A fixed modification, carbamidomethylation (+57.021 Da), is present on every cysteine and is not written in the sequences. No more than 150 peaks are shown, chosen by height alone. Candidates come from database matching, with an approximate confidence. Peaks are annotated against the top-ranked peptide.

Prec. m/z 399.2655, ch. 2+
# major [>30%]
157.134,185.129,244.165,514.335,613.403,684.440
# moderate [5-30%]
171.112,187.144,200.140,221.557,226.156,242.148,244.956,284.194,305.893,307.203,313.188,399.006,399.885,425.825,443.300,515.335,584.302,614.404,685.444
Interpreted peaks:
613.403 → y6
185.129 → b2
514.335 → y5
157.134 → a2
244.165 → y2
200.140 → int AK
171.112 → int VA
515.335 → y5 13C
614.404 → y6 13C
443.300 → y4
307.203 → y6 2+
226.156 → y2-H2O
242.148 → int VAA
284.194 → b3
Call: AIVAAKPK
Confidence: 98%
Mass error: -0.8 ppm
Explained intensity: 71%
Bonds covered: 4 of 7
Order not fixed by the main ion series: A1-I2, A5-K6, P7-K8

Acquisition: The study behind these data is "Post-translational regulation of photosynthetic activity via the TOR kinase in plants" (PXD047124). The biological source of the sample is Nicotiana benthamiana. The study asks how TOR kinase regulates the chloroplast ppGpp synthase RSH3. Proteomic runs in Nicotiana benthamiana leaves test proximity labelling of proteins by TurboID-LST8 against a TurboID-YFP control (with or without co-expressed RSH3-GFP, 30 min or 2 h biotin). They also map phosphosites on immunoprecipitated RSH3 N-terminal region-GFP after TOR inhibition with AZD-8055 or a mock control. The sample: material: leaf; treatment: biotin labelling; extract: streptavidin enrichment of biotinylated proteins. Protease used: trypsin. Instrument and fragmentation method: Q Exactive, HCD.